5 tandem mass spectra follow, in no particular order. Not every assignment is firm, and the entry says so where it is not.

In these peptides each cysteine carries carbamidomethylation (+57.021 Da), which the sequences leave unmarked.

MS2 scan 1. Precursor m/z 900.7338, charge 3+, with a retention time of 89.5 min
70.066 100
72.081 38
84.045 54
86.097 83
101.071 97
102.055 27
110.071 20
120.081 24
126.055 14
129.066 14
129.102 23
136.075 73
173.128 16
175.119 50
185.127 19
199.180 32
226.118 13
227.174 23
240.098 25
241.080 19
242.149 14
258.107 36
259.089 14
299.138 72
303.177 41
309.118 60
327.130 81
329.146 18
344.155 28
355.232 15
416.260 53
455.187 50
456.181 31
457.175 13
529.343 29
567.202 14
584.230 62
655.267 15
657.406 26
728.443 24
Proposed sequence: [Gln->pyro-Glu]-QSQQEAEEEEREEEEEAQIIQR, 90%
Ion assignments: 175.119 = y1 | 303.177 = y2 | 416.260 = y3 | 529.343 = y4 | 657.406 = y5 | 728.443 = y6 | 327.130 = b3 | 455.187 = b4 | 584.230 = b5 | 655.267 = b6 | 309.118 = b3-18 | 567.202 = b5-17 | 84.045 = a1 | 299.138 = a3 | 199.180 = internal II-28 | 227.174 = internal II | 240.098 = internal QE-18 | 242.149 = internal QI | 258.107 = internal QE | 329.146 = internal QEA | 344.155 = internal SQQ | 355.232 = internal QII | 86.097 = imm. L/I | 101.071 = imm. Q | 102.055 = imm. E

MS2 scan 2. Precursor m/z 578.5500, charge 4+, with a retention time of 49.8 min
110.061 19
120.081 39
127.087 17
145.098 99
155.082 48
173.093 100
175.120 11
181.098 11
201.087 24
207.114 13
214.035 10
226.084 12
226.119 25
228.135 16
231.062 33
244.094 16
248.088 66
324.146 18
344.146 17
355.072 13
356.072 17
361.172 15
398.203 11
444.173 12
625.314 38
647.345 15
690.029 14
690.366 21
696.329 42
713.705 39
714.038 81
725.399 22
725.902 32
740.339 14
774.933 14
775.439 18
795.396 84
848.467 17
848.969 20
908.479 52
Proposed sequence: TAAENEFVLLKKDVDAAYAN[Deamidated]K, 90%
Ion assignments: 725.399 = y13^2 | 774.933 = y14^2 | 848.467 = y15^2 | 690.029 = y18^3 | 713.705 = y19^3 | 173.093 = b2 | 908.479 = b17^2 | 155.082 = b2-18 | 226.119 = b3-18 | 145.098 = a2 | 444.173 = internal AENE | 120.081 = imm. F | 690.366 = y18^3+i | 714.038 = y19^3+i | 725.902 = y13^2+i | 775.439 = y14^2+i | 848.969 = y15^2+i

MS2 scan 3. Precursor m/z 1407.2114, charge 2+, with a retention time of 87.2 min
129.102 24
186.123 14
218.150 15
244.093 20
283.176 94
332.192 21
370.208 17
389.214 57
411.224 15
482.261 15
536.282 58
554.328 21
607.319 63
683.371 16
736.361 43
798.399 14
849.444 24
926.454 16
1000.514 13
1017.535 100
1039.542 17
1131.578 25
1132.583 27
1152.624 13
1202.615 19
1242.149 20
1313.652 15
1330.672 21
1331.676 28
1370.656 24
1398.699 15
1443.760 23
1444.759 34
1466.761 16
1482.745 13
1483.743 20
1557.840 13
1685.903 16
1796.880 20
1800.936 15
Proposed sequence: DQSPGKGTLEDQ[Deamidated]IIQANPALEAFGNAK, 55%; DQSPGKGTLEDQIIQANPALEAFGNAK isolated at M+1, 35%
The extra dalton could be deamidation or an isotope peak.
Ion assignments under the best match: 218.150 = y2 | 332.192 = y3 | 389.214 = y4 | 536.282 = y5 | 607.319 = y6 | 736.361 = y7 | 849.444 = y8 | 1017.535 = y10 | 1131.578 = y11 | 1202.615 = y12 | 1330.672 = y13 | 1443.760 = y14 | 1242.149 = y24^2 | 244.093 = b2 | 129.102 = y1-18 | 1000.514 = y10-17 | 1313.652 = y13-17 | 186.123 = internal GK | 283.176 = internal PGK | 370.208 = internal SPGK | 411.224 = internal PALE | 482.261 = internal PALEA | 554.328 = internal PGKGTL | 1132.583 = y11+i | 1331.676 = y13+i | 1444.759 = y14+i

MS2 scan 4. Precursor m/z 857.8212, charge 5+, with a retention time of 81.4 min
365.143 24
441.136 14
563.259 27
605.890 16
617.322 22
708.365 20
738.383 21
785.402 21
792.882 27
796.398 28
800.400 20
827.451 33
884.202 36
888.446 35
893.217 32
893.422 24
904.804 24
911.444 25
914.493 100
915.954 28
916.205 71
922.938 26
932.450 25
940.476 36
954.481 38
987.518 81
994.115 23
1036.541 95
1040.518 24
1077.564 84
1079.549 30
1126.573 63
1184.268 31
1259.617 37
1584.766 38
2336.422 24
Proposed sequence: YNSQN[Deamidated]QSNNQFVLYRITEATKTVGSDTFYSFKYEIK, 10%; YNSQNQSNN[Deamidated]QFVLYRITEATKTVGSDTFYSFKYEIK, 10%; YNSQNQSN[Deamidated]NQFVLYRITEATKTVGSDTFYSFKYEIK, 10%; YNSQNQSNNQ[Deamidated]FVLYRITEATKTVGSDTFYSFKYEIK, 5%; something else, 65%
Too few site-determining ions to place the modification firmly.
Ion assignments under the best match: 827.451 = y6 | 914.493 = y7 | 1077.564 = y8 | 1584.766 = y13 | 792.882 = y13^2 | 365.143 = b3

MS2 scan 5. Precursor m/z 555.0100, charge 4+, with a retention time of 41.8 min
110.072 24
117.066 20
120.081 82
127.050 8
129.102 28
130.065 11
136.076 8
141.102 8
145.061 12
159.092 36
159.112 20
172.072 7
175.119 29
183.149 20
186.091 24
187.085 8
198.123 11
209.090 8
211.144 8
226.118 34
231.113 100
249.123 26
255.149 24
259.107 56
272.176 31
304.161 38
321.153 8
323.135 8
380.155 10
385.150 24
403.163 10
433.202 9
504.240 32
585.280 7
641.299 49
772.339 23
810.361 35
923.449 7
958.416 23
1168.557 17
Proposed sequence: EFGSVNGDNKPIWMHAEER isolated at M+1, 90%
Ion assignments: 175.119 = y1 | 304.161 = y2 | 433.202 = y3 | 504.240 = y4 | 641.299 = y5 | 321.153 = y5^2 | 772.339 = y6 | 958.416 = y7 | 1168.557 = y9 | 259.107 = b2-18 | 403.163 = b4-18 | 249.123 = a2 | 117.066 = internal GS-28 | 127.050 = internal GS-18 | 145.061 = internal GS | 172.072 = internal NG | 183.149 = internal PI-28 | 211.144 = internal PI | 110.072 = imm. H | 120.081 = imm. F | 159.092 = imm. W

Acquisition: Origin (species): Homo sapiens. Digestion was done with trypsin. Peptides were fragmented with HCD.